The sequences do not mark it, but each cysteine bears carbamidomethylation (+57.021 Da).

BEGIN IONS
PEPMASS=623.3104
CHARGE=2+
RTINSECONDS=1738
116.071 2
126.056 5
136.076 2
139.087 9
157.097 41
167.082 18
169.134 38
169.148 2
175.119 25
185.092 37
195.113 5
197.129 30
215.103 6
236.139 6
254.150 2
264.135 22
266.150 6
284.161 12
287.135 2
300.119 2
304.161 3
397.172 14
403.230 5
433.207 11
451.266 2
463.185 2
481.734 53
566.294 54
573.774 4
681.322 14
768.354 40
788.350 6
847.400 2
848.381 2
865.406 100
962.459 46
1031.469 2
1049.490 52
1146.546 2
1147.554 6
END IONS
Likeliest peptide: VPSPPSDYVER
ID confidence: confident, 99%
Calculated monoisotopic mass: 1244.6037 Da | Matched intensity: 90% | Backbone bonds with an ion: 10 of 10 | Protein match: Occludin (OCLN, Q16625) | Precursor neutral mass: 1244.606 Da
What each peak is:
865.41,y7
566.29,y4
481.73,y8 2+
1049.49,y9
962.46,y8
157.10,internal-PS-CO
768.35,y6
169.13,a2
185.09,internal-PS
197.13,b2
175.12,y1
167.08,internal-PS-H2O
681.32,y5
397.17,internal-PPSD
284.16,b3
433.21,y7 2+
266.15,b3-H2O
403.23,y3
195.11,internal-PP
573.77,y10 2+
304.16,y2
136.08,imm(Y)
1146.55,y10
463.19,internal-PSDY
848.38,y7-NH3
847.40,y7-H2O
287.14,y2-NH3
300.12,internal-PSD

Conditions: The sample was taken from Homo sapiens. Precursor fragmentation: HCD.